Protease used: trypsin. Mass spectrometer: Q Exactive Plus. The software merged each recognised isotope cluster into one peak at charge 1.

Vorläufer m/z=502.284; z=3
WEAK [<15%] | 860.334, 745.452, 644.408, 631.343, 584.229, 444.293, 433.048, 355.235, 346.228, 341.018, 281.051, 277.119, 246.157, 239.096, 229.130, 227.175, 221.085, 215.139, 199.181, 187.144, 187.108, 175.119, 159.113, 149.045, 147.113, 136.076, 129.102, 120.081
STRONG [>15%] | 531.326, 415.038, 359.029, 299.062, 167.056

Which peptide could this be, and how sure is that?
  LLQFEETLSVVAR, 99%

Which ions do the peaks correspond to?
y1 at 175.119, y2 at 246.157, y4 at 444.293, y5 at 531.326, y6 at 644.408, y7 at 745.452, b2 at 227.175, b3 at 355.235, b5 at 631.343, y2-NH3 at 229.130, a2 at 199.181, immonium F at 120.081

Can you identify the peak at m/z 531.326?
The peak at m/z 531.326 is assigned to y5, which represents the last 5 residues (SVVAR), charge 1+.

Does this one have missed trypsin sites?
None.